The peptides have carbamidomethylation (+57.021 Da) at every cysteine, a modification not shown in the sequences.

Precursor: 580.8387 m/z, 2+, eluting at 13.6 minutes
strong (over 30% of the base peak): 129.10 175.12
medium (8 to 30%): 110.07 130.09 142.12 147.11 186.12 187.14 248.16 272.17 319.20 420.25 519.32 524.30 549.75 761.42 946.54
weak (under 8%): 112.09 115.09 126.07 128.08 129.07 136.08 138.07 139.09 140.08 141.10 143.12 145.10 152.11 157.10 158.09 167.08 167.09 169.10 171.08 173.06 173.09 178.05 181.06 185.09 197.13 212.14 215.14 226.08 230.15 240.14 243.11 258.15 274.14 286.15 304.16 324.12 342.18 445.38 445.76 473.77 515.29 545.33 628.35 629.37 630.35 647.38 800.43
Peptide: ITGKNQVTATK
Probability: 99%
Alternatives: none found
Modifications: none | Elemental formula: C49H89N15O17 | Precursor mass error: +5.8 ppm | Backbone bonds with an ion: 9 of 10 | From protein: Dihydrolipoyl dehydrogenase, mitochondrial (DLD, P09622) | Residues: 156-166
Explained peaks:
mz,ion
147.11,y1
248.16,y2
319.20,y3
420.25,y4
519.32,y5
647.38,y6
761.42,y7
946.54,y9
473.77,y9(2+)
524.30,y10(2+)
215.14,b2
129.10,y1-H2O
130.09,y1-NH3
230.15,y2-H2O
629.37,y6-H2O
630.35,y6-NH3
515.29,y10-H2O(2+)
197.13,b2-H2O
187.14,a2
274.14,int. TAT
342.18,int. NQV

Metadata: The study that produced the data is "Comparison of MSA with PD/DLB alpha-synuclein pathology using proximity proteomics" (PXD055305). Sampled organism(s): Homo sapiens. Experimental condition: material: post-mortem brain sections (striatum and midbrain, pooled); extract: streptavidin bead capture of BAR-biotinylated proteins. Peptides were produced with trypsin as the protease. The peptide ions were fragmented by HCD; the mass spectrometer was Orbitrap Fusion.